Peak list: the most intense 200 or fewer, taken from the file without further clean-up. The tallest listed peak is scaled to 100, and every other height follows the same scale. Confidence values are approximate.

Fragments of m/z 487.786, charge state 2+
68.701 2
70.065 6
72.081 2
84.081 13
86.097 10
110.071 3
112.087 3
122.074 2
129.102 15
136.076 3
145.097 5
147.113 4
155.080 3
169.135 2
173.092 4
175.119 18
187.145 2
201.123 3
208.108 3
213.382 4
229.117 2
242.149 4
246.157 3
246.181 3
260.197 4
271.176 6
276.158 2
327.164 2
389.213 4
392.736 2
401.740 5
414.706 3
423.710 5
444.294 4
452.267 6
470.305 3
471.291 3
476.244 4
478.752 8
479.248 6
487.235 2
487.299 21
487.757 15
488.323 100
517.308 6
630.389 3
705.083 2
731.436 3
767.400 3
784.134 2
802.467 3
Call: ATATIKVDR (high); else ATATLKVDR (very low)
PTMs: none; Cleavages seen: 7 of 8; Residues the ladder does not order: V7-D8
Marked peaks (first sequence): 72.081 is imm(V); 84.081 is imm(K-NH3); 86.097 is imm(L/I); 112.087 is imm(R-NH3); 145.097 is a2; 155.080 is b2-H2O; 173.092 is b2; 175.119 is y1; 327.164 is b4-H2O; 389.213 is y3; 392.736 is y7-H2O^2; 401.740 is y7^2; 452.267 is y8^2; 517.308 is y4; 630.389 is y5; 731.436 is y6; 802.467 is y7

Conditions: Biological source: Maribacter sp. MAR_2009_72. Sample conditions: strain: MAR_2009_72 (DSM 29384); material: cells; medium: HaHa_100V with 0.3 g/L casamino acids; treatment: galactose; dose: 2 g/L; time: harvest at OD600 0.25. Enzymatic digestion was performed using trypsin. The instrument was Q Exactive HF, and the fragmentation method was HCD.